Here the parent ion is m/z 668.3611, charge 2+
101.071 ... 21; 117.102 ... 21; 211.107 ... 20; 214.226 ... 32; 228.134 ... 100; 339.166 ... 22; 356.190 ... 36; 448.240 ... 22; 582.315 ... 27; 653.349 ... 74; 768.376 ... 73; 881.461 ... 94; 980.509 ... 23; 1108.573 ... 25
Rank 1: VQQVLDAAAAHGR
Confidence in the match: 99%
Elemental formula: C56H94N20O18; Error: +1.6 ppm; Matched intensity: 87%; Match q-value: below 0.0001; Neutral mass: 1334.708 Da; Order not fixed by the main ion series: V1-Q2, A8-R13
Peak identities: 228.134 [b2+], 881.461 [y9+], 653.349 [y7+], 768.376 [y8+], 356.190 [b3+], 582.315 [y6+], 1108.573 [y11+], 980.509 [y10+], 339.166 [b3-NH3+], 101.071 [imm. Q], 211.107 [b2-NH3+]

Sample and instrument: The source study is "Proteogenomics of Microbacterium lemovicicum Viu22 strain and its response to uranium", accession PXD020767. Sample organism: Microbacterium sp. LEw-1055. Sample details: strain: Viu22. enzyme=trypsin. Acquired on Q Exactive HF.